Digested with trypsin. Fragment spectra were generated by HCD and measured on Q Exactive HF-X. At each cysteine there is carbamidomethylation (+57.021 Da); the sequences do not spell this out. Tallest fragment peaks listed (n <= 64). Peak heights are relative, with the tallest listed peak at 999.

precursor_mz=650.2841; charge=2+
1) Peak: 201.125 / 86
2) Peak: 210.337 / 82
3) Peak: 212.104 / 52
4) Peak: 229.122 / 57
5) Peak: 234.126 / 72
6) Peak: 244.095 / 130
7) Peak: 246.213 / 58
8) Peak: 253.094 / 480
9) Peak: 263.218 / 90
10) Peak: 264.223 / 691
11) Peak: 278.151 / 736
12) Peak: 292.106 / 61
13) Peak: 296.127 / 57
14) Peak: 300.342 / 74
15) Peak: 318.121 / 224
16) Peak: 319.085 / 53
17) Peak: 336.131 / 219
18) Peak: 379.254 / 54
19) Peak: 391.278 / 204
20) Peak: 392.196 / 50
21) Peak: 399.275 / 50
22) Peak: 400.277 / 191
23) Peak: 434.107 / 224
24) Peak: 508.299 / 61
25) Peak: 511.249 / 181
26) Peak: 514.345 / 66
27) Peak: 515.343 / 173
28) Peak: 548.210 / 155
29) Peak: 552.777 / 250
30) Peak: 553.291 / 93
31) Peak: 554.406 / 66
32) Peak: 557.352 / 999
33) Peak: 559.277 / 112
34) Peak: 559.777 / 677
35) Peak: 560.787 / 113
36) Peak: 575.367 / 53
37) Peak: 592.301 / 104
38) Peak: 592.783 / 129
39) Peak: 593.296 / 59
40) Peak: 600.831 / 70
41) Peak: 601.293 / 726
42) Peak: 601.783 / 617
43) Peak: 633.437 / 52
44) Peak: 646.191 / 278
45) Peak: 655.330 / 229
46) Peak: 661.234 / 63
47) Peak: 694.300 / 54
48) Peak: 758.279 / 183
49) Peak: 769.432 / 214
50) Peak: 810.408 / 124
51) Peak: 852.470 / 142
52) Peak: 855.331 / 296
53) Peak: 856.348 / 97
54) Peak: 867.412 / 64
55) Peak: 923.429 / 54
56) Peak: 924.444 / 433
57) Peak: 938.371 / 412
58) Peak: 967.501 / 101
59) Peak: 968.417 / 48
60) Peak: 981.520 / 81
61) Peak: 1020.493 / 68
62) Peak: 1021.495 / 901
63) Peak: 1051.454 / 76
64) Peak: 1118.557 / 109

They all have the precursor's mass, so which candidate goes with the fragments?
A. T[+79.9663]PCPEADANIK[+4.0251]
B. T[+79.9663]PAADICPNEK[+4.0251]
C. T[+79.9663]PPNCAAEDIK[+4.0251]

C, namely T[+79.9663]PPNCAAEDIK[+4.0251].

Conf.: very strong, 99%
Assignments: 201.125 -> int. DI-CO, 212.104 -> int. PN, 229.122 -> int. DI, 246.213 -> y2-H2O+, 264.223 -> y2+, 278.151 -> b3-H3PO4+, 379.254 -> y3+, 392.196 -> b4-H3PO4+, 508.299 -> y4+, 511.249 -> y9++, 559.777 -> y10++, 601.293 -> p-H3PO4++, 694.300 -> b7-H3PO4+, 810.408 -> y7+, 924.444 -> y8+, 938.371 -> b9-H3PO4+, 1021.495 -> y9+, 1051.454 -> b10-H3PO4+, 1118.557 -> y10+